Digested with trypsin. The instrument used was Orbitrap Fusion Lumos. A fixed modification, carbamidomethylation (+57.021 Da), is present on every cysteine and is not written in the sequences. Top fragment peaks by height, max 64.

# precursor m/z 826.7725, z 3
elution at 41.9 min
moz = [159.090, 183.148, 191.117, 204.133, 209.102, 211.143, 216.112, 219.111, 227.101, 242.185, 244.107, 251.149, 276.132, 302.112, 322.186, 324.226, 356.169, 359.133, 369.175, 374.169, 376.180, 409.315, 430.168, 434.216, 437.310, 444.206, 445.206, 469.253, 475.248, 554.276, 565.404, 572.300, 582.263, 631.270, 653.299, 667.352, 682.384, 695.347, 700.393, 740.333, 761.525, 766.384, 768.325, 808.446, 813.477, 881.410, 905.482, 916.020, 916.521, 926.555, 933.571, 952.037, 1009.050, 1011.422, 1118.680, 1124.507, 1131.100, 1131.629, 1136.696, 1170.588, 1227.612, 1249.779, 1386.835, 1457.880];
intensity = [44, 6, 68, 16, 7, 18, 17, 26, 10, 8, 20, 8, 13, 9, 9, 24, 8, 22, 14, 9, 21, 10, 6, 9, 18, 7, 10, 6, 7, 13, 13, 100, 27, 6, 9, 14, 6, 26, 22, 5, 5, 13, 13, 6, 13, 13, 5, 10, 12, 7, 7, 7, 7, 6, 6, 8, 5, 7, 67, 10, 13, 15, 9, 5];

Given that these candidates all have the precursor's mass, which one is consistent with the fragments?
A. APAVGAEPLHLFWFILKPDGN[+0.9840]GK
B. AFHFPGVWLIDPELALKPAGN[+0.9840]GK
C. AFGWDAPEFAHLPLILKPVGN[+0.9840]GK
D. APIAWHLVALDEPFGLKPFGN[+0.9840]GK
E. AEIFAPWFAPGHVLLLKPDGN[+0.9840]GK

Candidate C. Matches (b and y ions) = 2 for A, 4 for B, 15 for C, 2 for D and 2 for E.

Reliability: high
Interpreted peaks: [(204.133, "y2 +GK"), (376.180, "y4 +GN[+0.9840]"), (475.248, "y5 +V"), (572.300, "y6 +P"), (700.393, "y7 +K"), (813.477, "y8 +L"), (926.555, "y9 +I"), (1136.696, "y11 +PL"), (1249.779, "y12 +L"), (1386.835, "y13 +H"), (1457.880, "y14 +A"), (916.020, "y17++ +PEF"), (1009.050, "y19++ +DA"), (219.111, "b2 +AF"), (276.132, "b3 +G"), (191.117, "a2"), (183.148, "int LP-CO"), (209.102, "int AH"), (211.143, "int LP"), (216.112, "int GW-CO"), (227.101, "int PE"), (242.185, "int LK"), (244.107, "int GW"), (251.149, "int HL"), (302.112, "int WD"), (322.186, "int AHL"), (324.226, "int LPL"), (356.169, "int FAH"), (359.133, "int GWD"), (369.175, "int PVGN[+0.9840]"), (374.169, "int PEF"), (430.168, "int GWDA"), (437.310, "int LPLI"), (445.206, "int APEF"), (469.253, "int FAHL"), (565.404, "int PLILK"), (582.263, "int PEFAH"), (695.347, "int PEFAHL"), (159.090, "imm(W)"), (916.521, "y17++ 13C")]